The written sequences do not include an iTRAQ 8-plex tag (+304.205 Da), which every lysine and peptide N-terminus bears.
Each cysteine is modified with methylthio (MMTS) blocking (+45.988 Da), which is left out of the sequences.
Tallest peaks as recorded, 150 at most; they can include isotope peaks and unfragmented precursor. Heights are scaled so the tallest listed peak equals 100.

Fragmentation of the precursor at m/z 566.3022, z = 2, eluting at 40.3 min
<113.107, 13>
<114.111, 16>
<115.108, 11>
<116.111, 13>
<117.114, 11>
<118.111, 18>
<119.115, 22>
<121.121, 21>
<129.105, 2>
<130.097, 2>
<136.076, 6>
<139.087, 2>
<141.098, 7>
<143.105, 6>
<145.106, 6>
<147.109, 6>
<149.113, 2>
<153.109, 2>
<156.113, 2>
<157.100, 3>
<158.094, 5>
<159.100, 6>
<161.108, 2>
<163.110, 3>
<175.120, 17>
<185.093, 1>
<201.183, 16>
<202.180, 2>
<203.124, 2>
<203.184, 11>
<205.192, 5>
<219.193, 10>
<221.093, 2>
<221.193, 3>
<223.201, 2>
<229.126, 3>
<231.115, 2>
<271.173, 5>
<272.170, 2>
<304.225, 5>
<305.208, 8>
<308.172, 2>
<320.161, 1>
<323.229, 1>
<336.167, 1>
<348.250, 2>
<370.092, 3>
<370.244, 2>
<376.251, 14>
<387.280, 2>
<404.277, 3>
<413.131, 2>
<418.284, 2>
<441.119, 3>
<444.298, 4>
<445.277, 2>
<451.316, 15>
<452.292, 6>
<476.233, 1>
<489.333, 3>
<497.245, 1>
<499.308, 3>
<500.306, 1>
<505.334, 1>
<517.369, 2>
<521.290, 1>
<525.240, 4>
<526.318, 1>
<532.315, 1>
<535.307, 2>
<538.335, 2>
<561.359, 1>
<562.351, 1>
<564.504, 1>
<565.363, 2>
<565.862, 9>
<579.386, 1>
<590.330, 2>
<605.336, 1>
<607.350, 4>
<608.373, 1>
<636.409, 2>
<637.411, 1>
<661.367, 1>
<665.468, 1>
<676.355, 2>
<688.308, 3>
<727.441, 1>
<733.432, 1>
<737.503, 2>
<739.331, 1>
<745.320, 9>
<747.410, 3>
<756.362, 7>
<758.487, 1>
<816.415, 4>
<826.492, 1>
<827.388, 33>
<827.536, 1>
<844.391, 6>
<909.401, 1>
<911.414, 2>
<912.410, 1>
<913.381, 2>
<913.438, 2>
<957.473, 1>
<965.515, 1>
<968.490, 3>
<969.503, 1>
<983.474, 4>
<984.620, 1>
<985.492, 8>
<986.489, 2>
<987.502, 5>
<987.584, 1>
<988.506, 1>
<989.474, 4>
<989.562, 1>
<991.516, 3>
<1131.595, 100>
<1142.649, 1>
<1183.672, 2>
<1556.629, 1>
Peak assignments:
| m/z | ion |
|---|---|
| 113.107 | tag reporter |
| 114.111 | tag reporter |
| 115.108 | tag reporter |
| 116.111 | tag reporter |
| 117.114 | tag reporter |
| 118.111 | tag reporter |
| 119.115 | tag reporter |
| 121.121 | tag reporter |
| 136.076 | Imm-Y |
| 158.094 | y1-NH3 |
| 175.120 | y1 |
| 271.173 | y2-NH3 |
| 348.250 | a1 |
| 370.244 | y3-NH3 |
| 376.251 | b1 |
| 444.298 | y4 |
| 497.245 | a2 |
| 525.240 | b2 |
| 590.330 | y5-NH3 |
| 607.350 | y5 |
| 688.308 | b3 |
| 739.331 | y6-NH3 |
| 745.320 | b4 |
| 756.362 | y6 |
| 844.391 | b5 |
| 957.473 | b6 |
| 1131.595 | p |
Proposed peptides:
- ACYGVLR (prob. 98%)
Elemental formula: C42[13C]7H82N13[15N]O12S2 | Explained intensity: 51% | Bonds covered: 6 of 6 | Species: Homo sapiens | Observed mass: 1130.590 Da | Order not fixed by the main ion series: none

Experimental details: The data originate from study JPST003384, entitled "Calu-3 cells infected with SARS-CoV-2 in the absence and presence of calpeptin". The sample was sourced from Homo sapiens. The sample: strain: Calu-3; material: cells. Proteins were subjected to digestion with trypsin. Acquisition was done on TripleTOF 5600.